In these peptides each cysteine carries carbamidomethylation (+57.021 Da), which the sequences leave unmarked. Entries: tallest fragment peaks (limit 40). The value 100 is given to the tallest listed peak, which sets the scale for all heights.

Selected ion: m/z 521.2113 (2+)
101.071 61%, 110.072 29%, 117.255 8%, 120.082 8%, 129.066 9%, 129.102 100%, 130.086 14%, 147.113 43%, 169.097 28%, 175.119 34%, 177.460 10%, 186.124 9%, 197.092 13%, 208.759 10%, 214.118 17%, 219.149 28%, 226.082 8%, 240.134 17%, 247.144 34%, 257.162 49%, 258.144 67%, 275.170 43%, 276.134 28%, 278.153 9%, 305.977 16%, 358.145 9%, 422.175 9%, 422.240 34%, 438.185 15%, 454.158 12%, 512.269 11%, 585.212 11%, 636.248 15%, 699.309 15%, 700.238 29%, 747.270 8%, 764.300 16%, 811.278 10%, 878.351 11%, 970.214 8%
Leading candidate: VNQDM(ox)CMK
Reliability: very high
Modified residues: oxidation on M5 | Chemical formula: C39H68N12O15S3 | Explained intensity: 41% | Cleavages seen: 6 of 7 | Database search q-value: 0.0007 | Order not shown by the fragments: V1-N2
Peak assignments: Q immonium = 101.071, y1-H2O = 129.102, y1-NH3 = 130.086, y1 = 147.113, a2 = 186.124, b2-NH3 = 197.092, b2 = 214.118, y2 = 278.153, y3 = 438.185, y4 = 585.212, y5-CH4SO = 636.248, y5 = 700.238, y6-CH4SO = 764.300, y6-NH3 = 811.278, y7-CH4SO = 878.351

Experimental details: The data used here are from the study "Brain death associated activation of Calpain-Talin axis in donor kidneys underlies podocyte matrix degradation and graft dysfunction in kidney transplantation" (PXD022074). Material from Homo sapiens was analysed. Protein digestion was performed with trypsin. The instrument was Q Exactive HF.